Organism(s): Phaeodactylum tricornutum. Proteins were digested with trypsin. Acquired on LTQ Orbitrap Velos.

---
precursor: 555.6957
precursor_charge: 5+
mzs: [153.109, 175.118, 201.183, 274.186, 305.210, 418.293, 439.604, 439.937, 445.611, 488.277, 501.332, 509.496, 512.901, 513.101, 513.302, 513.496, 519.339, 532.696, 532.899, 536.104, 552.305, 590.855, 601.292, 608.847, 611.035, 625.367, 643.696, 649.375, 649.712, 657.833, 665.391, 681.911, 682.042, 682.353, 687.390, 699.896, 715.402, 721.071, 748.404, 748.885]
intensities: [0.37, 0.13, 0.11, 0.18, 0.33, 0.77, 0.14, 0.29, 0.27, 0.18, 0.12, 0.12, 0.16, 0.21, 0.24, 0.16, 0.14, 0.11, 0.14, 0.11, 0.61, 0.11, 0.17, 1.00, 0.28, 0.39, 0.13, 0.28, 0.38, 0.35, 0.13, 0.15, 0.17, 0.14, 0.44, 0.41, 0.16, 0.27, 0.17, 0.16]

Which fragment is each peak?
y1 = 175.118 | y2 = 274.186 | y9²⁺ = 601.292 | y10²⁺ = 657.833 | b1 = 418.293 | b2 = 519.339 | b4 = 748.404 | b5²⁺ = 590.855 | y8-H3PO4²⁺ = 488.277 | y9-H3PO4²⁺ = 552.305 | y10-H3PO4²⁺ = 608.847 | y11-H3PO4²⁺ = 665.391 | y12-H3PO4²⁺ = 748.885 | b2-H2O = 501.332 | b6-H3PO4²⁺ = 625.367 | b7-H3PO4²⁺ = 681.911 | p-H3PO4⁵⁺ = 536.104 | cleaved tag = 305.210

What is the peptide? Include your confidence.
[iTRAQ8plex]-LTNDK[iTRAQ8plex]S[Phospho]ILQLRPEHS[Phospho]VR (0.98)

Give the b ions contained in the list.
b1, b2, b4 and b5.

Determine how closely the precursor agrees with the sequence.
Calculation gives m/z 555.6973, hence an error of -2.9 ppm.

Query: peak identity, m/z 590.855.
m/z 590.855, ion b5²⁺, the first 5 residues (LTNDK), charge 2+.